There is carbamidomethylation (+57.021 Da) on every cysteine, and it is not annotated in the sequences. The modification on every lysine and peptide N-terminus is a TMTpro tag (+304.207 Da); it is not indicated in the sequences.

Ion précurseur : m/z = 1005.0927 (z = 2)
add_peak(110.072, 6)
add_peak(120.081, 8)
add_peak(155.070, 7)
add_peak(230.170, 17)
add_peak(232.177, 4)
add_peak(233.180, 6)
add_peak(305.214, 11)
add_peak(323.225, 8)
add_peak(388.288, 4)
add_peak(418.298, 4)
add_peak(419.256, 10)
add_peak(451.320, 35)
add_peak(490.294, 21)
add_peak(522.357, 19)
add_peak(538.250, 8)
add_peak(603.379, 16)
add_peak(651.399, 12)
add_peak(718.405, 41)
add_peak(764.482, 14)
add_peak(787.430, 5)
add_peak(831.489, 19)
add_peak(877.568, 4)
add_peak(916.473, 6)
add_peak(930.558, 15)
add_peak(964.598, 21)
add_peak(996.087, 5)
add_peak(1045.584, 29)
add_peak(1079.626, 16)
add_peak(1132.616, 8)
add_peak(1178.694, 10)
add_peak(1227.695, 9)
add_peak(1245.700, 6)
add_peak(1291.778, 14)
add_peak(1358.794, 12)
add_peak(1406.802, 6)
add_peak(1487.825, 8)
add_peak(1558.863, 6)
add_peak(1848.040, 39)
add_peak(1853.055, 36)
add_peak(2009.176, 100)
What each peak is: 305.214 is intact tag, 419.256 is b1, 451.320 is y1, 490.294 is b2, 522.357 is y2, 603.379 is b3, 651.399 is y3, 718.405 is b4, 764.482 is y4, 831.489 is b5, 877.568 is y5, 930.558 is b6, 964.598 is y6, 996.087 is precursor-H2O++, 1045.584 is b7, 1079.626 is y7, 1132.616 is b8, 1178.694 is y8, 1227.695 is b9-H2O, 1245.700 is b9, 1291.778 is y9, 1358.794 is b10, 1406.802 is y10, 1487.825 is b11, 1558.863 is b12, 2009.176 is precursor
Peptide: NAIDIVDSLLEAK (near certain)
PTMs: only the fixed ones | Precursor mass error: +0.3 ppm | Matched intensity: 75% | Cleavages seen: 12 of 12 | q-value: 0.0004 | From protein: Carboxypeptidase (SCPEP1, A0A9F3QU40) | Neutral mass: 2008.171 Da | Order not shown by the fragments: none

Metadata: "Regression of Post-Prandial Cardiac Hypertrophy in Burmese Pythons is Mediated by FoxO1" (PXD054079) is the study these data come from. Biological source: Python bivittatus. The sample: material: heart ventricle tissue; mixed: pooled feeding timepoints (TMT multiplex). Digestion was done with trypsin. The experiment used Q Exactive HF-X as its mass spectrometer. The peak lists were processed by MaxQuant, which moves fragments of known charge to their 1+ m/z.